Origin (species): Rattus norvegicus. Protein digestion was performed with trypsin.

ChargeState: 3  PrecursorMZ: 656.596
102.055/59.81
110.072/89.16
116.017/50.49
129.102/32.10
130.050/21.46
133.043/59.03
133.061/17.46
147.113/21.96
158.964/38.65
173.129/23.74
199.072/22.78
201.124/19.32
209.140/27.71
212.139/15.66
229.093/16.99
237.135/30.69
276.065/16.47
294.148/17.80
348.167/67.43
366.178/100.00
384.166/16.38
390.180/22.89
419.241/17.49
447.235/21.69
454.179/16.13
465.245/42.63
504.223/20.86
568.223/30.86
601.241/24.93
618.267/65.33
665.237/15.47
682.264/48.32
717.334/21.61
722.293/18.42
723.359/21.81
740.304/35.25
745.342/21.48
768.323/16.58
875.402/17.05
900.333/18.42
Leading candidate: EVHVC[Carbamidomethyl]DC[Carbamidomethyl]EGTVNNC[Carbamidomethyl]M[Oxidation]K
Certainty: firm, 99%
Modifications: carbamidomethylation on C5, carbamidomethylation on C7, carbamidomethylation on C14 and oxidation on M15; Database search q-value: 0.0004; Protein match: Cadherin-1 (Cdh1, Q9R0T4); Residues: 686-701; Protein's organism: Rattus norvegicus; Peptide ends: one end was not made by the enzyme
Peak labels: 147.113 (y(1)) | 294.148 (y(2)) | 454.179 (y(3)) | 568.223 (y(4)) | 682.264 (y(5)) | 366.178 (b(3)) | 465.245 (b(4)) | 740.304 (b(6)) | 900.333 (b(7)) | 129.102 (y(1)-18) | 390.180 (y(3)-64) | 504.223 (y(4)-64) | 618.267 (y(5)-64) | 665.237 (y(5)-17) | 717.334 (y(6)-64) | 875.402 (y(8)-64) | 348.167 (b(3)-18) | 447.235 (b(4)-18) | 722.293 (b(6)-18) | 102.055 (a(1)) | 201.124 (a(2)) | 209.140 (int VH-28) | 229.093 (int NN) | 237.135 (int VH) | 276.065 (int C[Carbamidomethyl]D) | 110.072 (immonium H) | 133.043 (immonium C(cam))